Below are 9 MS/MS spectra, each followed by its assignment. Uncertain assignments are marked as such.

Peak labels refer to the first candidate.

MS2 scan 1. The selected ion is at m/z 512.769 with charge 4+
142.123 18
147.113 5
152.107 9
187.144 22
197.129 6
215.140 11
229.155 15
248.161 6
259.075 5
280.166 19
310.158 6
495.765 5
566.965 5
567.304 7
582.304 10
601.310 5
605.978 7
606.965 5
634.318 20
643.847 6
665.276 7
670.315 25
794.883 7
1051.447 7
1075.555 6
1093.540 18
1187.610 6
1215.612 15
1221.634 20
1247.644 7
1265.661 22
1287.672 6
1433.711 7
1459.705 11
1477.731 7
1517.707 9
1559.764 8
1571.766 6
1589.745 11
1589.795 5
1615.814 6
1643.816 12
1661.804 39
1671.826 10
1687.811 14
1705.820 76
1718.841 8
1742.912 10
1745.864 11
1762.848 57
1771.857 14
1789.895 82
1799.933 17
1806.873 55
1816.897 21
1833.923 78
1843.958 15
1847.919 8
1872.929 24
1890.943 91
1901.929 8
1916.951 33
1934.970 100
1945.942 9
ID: unidentified

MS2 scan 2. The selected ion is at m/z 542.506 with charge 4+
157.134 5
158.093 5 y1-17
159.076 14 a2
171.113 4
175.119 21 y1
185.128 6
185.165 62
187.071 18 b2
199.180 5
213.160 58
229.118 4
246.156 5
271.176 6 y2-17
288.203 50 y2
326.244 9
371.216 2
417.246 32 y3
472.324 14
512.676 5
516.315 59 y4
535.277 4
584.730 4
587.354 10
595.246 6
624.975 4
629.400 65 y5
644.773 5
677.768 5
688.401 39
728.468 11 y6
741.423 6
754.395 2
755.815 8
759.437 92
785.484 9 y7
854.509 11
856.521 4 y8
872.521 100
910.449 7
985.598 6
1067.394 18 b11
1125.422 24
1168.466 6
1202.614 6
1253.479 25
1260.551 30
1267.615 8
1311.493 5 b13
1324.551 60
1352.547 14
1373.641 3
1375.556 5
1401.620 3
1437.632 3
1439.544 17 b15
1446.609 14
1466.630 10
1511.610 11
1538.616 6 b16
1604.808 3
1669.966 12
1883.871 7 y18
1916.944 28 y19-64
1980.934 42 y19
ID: ADPTDSSQVGAPM[Oxidation]AGVLVELR plus a calcium ion in place of two protons (+37.947 Da), site not determined
P(correct): 90%
Species: Sordaria macrospora

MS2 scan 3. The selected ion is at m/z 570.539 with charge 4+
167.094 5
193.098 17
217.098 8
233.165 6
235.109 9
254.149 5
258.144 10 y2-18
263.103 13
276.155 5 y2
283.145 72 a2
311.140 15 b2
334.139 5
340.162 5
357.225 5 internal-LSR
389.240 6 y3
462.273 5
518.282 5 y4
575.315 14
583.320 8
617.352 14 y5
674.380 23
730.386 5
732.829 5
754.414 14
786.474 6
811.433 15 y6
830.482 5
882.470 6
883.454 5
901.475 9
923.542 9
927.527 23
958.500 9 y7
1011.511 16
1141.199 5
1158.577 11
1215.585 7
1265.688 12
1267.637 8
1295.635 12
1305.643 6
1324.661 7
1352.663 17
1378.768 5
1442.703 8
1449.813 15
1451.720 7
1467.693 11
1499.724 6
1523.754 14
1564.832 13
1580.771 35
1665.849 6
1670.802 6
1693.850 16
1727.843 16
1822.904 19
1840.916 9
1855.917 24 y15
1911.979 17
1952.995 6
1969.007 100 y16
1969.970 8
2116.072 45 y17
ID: YFLSRPEIGEEFH[Carbamidomethyl]VELEK
P(correct): 45%
Also possible: YFLSRPE[Carbamidomethyl]IGEEFHVELEK (confidence 10%); YFLSRPEIGEE[Carbamidomethyl]FHVELEK (confidence 10%); YFLSRPEIGE[Carbamidomethyl]EFHVELEK (confidence 10%)
Positional isomers that this scan does not fully resolve.

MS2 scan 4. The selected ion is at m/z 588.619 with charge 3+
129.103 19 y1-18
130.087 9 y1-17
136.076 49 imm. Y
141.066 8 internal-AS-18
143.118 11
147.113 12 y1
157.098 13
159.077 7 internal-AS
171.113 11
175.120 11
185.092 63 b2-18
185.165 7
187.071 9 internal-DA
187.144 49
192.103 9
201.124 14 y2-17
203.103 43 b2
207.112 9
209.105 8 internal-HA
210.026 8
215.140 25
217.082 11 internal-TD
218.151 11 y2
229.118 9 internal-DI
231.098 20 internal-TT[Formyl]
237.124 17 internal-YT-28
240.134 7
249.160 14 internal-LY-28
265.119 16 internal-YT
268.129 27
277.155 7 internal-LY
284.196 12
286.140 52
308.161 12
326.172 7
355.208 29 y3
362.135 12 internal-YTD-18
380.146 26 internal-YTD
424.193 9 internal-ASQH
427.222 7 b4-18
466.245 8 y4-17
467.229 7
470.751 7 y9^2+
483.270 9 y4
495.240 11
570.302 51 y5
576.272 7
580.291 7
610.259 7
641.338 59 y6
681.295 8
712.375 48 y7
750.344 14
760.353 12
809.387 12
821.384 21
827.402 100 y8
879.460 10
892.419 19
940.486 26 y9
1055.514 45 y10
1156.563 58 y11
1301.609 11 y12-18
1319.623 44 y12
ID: TTT[Formyl]LYTDIDAASQHAK
P(correct): 40%
Also possible: T[Formyl]TTLYTDIDAASQHAK (confidence 10%); TT[Formyl]TLYTDIDAASQHAK (confidence 10%); [Formyl]-TTTLYTDIDAASQHAK (confidence 10%)
Positional isomers that this scan does not fully resolve.

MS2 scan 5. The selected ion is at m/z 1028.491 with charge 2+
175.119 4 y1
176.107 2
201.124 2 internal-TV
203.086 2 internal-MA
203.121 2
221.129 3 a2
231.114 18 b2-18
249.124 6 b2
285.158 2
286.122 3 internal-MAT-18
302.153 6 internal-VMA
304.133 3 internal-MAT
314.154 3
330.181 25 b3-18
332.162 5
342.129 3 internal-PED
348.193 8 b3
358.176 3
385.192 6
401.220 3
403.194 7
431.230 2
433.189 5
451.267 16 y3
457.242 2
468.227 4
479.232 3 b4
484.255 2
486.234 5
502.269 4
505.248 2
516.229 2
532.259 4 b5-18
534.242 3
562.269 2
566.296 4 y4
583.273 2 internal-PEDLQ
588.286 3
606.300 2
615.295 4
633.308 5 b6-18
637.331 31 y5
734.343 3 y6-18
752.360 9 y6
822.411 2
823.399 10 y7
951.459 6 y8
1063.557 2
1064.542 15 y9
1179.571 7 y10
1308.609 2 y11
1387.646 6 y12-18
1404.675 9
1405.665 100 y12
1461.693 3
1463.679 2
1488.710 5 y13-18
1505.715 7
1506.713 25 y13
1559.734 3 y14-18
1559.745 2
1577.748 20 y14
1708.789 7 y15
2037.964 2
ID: FTVMATPEDLQAN[Deamidated]ADYIR
P(correct): 98%
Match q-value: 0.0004 | Species: Sordaria macrospora | Order not shown by the fragments: F1-T2, Y16-I17

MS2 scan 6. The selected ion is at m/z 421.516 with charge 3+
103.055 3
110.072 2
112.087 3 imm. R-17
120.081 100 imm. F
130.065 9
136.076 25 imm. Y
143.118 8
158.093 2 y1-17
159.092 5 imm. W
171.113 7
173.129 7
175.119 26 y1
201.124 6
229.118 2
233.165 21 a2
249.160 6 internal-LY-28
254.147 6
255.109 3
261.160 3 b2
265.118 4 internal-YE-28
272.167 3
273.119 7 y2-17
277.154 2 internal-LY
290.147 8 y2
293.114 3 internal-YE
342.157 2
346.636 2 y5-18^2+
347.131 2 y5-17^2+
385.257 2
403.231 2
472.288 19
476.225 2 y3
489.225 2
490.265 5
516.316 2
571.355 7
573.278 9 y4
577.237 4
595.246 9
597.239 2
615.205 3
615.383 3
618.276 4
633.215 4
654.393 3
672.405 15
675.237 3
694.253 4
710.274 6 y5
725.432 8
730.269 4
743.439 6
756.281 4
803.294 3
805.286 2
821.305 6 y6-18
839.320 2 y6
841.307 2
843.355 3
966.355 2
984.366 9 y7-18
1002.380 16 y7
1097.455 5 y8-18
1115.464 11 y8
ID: FLYEDPWDR with a sodium ion in place of a proton (+21.982 Da); the site is not settled
P(correct): 90%
Species: Sordaria macrospora

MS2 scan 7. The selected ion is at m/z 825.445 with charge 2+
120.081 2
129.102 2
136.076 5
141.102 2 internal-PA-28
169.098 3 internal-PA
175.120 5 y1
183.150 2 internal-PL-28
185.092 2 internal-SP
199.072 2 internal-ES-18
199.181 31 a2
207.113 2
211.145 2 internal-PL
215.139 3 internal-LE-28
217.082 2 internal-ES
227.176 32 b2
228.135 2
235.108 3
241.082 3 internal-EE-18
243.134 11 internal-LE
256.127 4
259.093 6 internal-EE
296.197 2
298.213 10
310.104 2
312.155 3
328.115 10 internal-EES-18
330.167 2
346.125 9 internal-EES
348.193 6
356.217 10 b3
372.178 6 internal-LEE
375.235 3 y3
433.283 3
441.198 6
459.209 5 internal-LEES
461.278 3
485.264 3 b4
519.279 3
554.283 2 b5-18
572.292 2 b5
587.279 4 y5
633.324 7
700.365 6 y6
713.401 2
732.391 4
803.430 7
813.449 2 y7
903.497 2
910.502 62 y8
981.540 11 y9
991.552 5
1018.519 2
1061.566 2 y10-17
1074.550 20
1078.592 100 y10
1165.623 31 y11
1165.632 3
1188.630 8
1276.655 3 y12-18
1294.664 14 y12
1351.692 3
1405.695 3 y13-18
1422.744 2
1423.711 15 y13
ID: ILEESPAPLLD[Dehydrated]DVTR
P(correct): 45%
Also possible: ILEESPAPLLDD[Dehydrated]VTR (confidence 45%)
Positional isomers that this scan does not fully resolve.
Species: Sordaria macrospora

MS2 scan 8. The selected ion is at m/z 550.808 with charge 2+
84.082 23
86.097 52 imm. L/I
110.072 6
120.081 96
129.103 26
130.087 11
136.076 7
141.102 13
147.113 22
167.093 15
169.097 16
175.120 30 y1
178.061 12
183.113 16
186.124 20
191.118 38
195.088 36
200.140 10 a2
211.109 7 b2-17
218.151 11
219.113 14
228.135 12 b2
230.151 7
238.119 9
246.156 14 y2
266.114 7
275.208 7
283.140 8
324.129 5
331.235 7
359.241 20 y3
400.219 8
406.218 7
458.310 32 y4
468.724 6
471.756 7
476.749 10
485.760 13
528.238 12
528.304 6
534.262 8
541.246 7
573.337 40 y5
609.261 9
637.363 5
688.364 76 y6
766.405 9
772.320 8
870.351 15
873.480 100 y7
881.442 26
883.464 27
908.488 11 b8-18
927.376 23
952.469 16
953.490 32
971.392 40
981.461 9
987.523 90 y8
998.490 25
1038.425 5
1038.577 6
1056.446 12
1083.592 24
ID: LNK[Carbamidomethyl]DDVLAR
P(correct): 75%

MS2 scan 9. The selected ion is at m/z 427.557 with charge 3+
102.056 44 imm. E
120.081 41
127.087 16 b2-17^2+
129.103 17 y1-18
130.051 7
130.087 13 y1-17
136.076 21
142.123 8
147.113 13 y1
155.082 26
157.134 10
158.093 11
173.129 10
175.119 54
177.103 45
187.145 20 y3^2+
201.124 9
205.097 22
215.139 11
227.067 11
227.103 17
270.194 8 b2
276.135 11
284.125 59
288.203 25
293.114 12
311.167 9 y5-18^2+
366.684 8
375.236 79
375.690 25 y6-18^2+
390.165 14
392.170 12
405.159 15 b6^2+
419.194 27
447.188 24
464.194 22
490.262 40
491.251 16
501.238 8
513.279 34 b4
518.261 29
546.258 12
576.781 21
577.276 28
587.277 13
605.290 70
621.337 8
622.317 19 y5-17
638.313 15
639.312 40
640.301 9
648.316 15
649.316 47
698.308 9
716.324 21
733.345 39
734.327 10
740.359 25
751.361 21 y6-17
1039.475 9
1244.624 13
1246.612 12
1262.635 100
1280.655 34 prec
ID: RLQDEEVILK with a calcium ion in place of two protons (+37.947 Da); the site is not settled
P(correct): 40%

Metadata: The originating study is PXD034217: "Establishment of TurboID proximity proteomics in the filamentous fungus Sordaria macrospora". Sample organism: Sordaria macrospora. Digestion of the proteins employed trypsin. The instrument in this experiment was Q Exactive HF. Charge deconvolution was applied to those fragments whose charge was readable.